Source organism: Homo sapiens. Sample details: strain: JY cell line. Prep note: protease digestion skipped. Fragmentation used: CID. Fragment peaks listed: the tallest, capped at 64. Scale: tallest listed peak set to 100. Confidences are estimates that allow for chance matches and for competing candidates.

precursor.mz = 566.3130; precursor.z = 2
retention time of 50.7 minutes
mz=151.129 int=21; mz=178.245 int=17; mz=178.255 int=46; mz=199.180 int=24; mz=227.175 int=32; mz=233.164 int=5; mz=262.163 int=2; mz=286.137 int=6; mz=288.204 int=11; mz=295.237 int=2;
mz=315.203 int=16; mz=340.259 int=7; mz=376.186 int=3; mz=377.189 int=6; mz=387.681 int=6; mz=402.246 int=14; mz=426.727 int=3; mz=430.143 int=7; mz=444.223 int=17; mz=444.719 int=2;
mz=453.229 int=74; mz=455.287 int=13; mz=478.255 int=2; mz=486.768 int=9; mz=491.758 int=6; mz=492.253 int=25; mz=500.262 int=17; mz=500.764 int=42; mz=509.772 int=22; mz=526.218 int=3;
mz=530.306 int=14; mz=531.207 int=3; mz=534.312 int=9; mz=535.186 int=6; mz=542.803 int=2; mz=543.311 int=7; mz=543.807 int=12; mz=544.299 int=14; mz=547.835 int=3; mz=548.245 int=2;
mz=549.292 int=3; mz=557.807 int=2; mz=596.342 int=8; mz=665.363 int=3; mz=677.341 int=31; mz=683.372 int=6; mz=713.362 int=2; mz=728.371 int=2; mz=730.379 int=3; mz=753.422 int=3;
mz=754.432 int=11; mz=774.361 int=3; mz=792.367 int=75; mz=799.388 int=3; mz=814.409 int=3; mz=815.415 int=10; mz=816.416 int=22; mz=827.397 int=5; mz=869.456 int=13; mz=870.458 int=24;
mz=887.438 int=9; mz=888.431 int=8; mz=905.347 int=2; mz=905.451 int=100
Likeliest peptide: LLLDM[+15.9949]QNRL
ID confidence: 99%
Mods: oxidation on M5; Chemical formula: C48H86N14O15S; Error: -0.3 ppm; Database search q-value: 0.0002; Protein match: DNA damage-binding protein 1 (DDB1, Q16531); Position in protein: 1050-1058
Peak annotations: {"y2": 288.204, "y3": 402.246, "y4": 530.306, "y5": 677.341, "y6": 792.367, "y7": 905.451, "y7++": 453.229, "y8++": 509.772, "b2": 227.175, "b3": 340.259, "b4": 455.287, "b6": 730.379, "b8++": 500.764, "y6-CH4SO": 728.371, "y6-H2O": 774.361, "y6-H2O++": 387.681, "y7-H2O": 887.438, "y7-NH3": 888.431, "y7-H2O++": 444.223, "y7-NH3++": 444.719, "b7-NH3": 827.397, "b8-H2O++": 491.758, "b8-NH3++": 492.253, "a2": 199.180, "p-CH4SO++": 534.312}
Probable co-eluting peptide: FLDPNNIPKA/2 at m/z 564.81, with y3 315.203, b3 376.186, y7 753.422, b7 814.409